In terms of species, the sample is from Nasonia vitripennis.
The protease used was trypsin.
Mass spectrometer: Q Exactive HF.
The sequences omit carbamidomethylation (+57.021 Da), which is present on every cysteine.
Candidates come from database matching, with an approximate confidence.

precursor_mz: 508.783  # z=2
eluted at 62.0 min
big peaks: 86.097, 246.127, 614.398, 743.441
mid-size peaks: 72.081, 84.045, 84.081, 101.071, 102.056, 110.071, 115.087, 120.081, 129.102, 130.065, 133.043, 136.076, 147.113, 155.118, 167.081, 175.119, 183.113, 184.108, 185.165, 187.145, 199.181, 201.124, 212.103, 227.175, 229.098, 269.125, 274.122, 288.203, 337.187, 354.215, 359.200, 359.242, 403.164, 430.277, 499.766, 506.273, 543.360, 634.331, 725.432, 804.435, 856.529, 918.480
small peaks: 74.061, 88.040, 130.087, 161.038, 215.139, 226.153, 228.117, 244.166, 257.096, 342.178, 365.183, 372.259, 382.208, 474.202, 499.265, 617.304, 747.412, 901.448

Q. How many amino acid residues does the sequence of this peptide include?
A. 9 residues long.

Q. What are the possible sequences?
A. CLEALAALR
P(correct): 99%

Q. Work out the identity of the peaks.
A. 246.13 [a2] | 86.10 [Imm-L/I] | 743.44 [y7] | 614.40 [y6] | 274.12 [b2] | 430.28 [y4] | 175.12 [y1] | 543.36 [y5] | 133.04 [a1] | 403.16 [b3] | 856.53 [y8] | 84.05 [Imm-E-18] | 288.20 [y2] | 725.43 [y7-18] | 102.06 [Imm-E] | 359.24 [y3] | 474.20 [b4]

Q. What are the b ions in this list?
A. b2, b3 and b4.

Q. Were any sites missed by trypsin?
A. The peptide contains none.

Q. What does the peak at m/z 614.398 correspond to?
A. For m/z 614.398, the assignment is y6: the last 6 residues (ALAALR), charge 1+.

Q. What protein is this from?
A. DZF domain-containing protein (A0A7M7Q2H5), residues 802 to 810; it is shared, with other genes numbering 10.